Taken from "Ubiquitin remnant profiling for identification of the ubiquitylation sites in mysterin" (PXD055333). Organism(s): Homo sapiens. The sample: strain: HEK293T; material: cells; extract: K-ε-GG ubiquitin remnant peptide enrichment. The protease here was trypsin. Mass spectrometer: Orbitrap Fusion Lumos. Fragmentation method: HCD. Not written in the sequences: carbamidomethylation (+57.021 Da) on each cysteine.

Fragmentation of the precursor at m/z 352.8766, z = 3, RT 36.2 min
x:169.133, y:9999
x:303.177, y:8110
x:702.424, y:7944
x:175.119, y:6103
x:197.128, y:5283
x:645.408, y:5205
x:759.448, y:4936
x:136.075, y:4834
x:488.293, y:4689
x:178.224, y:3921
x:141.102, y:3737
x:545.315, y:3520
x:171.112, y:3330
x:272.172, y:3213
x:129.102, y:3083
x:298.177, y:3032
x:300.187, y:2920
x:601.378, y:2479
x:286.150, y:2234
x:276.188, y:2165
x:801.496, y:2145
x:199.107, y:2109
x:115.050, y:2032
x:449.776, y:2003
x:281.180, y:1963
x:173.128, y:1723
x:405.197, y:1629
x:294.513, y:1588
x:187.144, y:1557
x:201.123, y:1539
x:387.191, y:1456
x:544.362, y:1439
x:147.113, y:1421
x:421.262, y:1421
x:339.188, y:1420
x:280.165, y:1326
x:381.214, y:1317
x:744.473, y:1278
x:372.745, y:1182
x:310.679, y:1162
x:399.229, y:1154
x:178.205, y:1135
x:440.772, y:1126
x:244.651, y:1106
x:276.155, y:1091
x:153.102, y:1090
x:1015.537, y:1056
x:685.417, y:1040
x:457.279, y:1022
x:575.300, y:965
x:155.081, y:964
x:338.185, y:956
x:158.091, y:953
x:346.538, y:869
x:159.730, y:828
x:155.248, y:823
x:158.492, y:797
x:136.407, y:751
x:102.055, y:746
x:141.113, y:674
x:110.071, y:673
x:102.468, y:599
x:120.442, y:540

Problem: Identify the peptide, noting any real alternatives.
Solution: TPVTLK[GG]QR (99%)

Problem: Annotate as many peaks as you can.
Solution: 175.119 y1, 303.177 y2, 545.315 y3, 759.448 y5, 199.107 b2, 298.177 b3, 399.229 b4, 158.091 y1-NH3, 286.150 y2-NH3, 280.165 b3-H2O, 381.214 b4-H2O, 171.112 a2, 457.279 int. TLK[GG]

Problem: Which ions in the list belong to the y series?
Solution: y1, y2, y3 and y5.

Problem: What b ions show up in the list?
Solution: b2, b3 and b4.

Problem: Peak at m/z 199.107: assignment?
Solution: The peak at m/z 199.107 is assigned to b2, which represents the first 2 residues (TP), charge 1+.